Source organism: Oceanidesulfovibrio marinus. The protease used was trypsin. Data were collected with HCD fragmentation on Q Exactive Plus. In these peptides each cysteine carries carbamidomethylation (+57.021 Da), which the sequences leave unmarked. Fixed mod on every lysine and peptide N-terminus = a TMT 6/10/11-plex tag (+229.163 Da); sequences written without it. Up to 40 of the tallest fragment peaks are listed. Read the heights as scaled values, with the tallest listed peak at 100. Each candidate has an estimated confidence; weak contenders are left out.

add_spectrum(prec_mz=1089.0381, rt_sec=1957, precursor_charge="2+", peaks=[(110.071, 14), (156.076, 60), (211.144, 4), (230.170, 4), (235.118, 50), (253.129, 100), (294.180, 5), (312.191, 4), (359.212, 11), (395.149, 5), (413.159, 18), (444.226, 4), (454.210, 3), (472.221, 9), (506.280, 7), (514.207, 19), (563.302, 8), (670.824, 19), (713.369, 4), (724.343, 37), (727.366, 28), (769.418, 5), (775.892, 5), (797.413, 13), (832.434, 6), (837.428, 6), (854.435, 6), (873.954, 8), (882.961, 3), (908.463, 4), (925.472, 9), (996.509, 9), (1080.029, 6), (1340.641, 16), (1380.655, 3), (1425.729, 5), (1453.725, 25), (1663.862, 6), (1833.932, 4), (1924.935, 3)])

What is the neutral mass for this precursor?
2176.062 Da [(m/z − 1.00728) × 2].

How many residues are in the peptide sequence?
19 residues.

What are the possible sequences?
EFGPHGAAGTGELPLTCPH (prob. 0.99)

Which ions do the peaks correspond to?
- 110.071: imm(H)
- 156.076: y1
- 211.144: internal LP
- 230.170: whole tag
- 235.118: y2-H2O
- 253.129: y2
- 294.180: internal PLT-H2O
- 312.191: internal PLT
- 359.212: b1
- 395.149: y3-H2O
- 413.159: y3
- 472.221: internal PLTC
- 506.280: b2
- 514.207: y4
- 563.302: b3
- 670.824: b12++
- 724.343: y6
- 727.366: b13++
- 769.418: a5
- 775.892: b14++
- 797.413: b5
- 832.434: b15++
- 837.428: y7
- 854.435: b6
- 873.954: b16-H2O++
- 882.961: b16++
- 925.472: b7
- 996.509: b8
- 1080.029: precursor-H2O++
- 1340.641: b12
- 1380.655: y14
- 1425.729: a13
- 1453.725: b13
- 1663.862: b15
- 1924.935: b17

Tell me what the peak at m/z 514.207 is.
m/z 514.207 is due to y4, that is, the last 4 residues (TCPH), charge 1+.